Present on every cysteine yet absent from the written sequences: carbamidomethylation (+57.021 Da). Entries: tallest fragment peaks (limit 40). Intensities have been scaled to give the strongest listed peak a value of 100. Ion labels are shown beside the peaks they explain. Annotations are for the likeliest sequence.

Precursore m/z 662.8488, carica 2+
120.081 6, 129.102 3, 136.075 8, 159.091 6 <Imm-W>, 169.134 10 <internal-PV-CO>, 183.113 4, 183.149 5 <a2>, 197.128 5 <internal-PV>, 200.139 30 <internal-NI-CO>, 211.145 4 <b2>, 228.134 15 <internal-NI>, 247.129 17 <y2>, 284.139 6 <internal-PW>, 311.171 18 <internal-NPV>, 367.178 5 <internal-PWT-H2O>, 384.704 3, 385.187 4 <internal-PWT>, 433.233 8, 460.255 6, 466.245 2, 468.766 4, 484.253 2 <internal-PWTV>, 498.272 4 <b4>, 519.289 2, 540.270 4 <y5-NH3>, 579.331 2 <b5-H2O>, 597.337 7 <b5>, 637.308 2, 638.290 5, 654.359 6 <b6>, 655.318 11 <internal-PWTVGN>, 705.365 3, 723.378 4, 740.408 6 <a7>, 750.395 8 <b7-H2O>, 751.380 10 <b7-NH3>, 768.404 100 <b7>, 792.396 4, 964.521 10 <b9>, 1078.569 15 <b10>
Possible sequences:
1. IPWTVGNPVNID [confident, 98%]
PTMs: none | Elemental formula: C61H93N15O18 | Monoisotopic mass: 1323.6823 Da | Precursor mass error: +0.6 ppm | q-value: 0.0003 | Source protein: Multicopper oxidase (SMACR_03042, A0A8S8ZTW7) | Precursor neutral mass: 1323.683 Da | Cleavage: one end was not made by the enzyme | Order not shown by the fragments: I1-P2, W3-T4, P8-V9, I11-D12

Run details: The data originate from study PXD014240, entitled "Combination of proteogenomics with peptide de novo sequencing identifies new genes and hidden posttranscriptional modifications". Biological source: Sordaria macrospora. The proteins had been digested by trypsin.